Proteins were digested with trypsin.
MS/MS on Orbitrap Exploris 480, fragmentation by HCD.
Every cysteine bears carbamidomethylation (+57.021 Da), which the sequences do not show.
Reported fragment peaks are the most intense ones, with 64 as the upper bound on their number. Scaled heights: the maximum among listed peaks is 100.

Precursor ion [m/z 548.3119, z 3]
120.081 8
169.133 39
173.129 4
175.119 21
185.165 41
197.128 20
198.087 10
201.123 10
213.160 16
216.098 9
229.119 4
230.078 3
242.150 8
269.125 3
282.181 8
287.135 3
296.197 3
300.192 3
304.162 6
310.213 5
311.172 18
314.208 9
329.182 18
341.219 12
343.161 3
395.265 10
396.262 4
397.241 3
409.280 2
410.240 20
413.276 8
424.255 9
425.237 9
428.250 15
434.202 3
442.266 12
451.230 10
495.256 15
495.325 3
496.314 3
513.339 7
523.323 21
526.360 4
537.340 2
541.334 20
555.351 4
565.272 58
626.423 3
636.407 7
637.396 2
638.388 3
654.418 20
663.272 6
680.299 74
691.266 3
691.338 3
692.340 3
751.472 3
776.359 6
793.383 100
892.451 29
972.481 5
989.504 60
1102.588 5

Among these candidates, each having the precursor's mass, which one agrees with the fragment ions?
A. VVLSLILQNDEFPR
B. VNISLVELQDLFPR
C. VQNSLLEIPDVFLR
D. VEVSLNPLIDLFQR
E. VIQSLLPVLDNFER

Answer E: VIQSLLPVLDNFER. For the b and y ions, the match counts are 1 for A, 1 for B, 1 for C, 2 for D and 16 for E.

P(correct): 99%
Labelled peaks:
175.12,y1
304.16,y2
451.23,y3
565.27,y4
680.30,y5
793.38,y6
892.45,y7
989.50,y8
495.26,y8(2+)
1102.59,y9
213.16,b2
341.22,b3
428.25,b4
541.33,b5
654.42,b6
751.47,b7
287.14,y2-NH3
434.20,y3-NH3
663.27,y5-NH3
776.36,y6-NH3
972.48,y8-NH3
410.24,b4-H2O
523.32,b5-H2O
636.41,b6-H2O
637.40,b6-NH3
185.17,a2
513.34,a5
626.42,a6
169.13,int PV-CO
173.13,int SL-CO
197.13,int PV
198.09,int QS-H2O
201.12,int SL
216.10,int QS
229.12,int LD
230.08,int DN
242.15,int IQ
296.20,int SLL-H2O
310.21,int LPV
311.17,int IQS-H2O
314.21,int SLL
329.18,int IQS
343.16,int LDN
425.24,int PVLD
442.27,int IQSL
120.08,Imm-F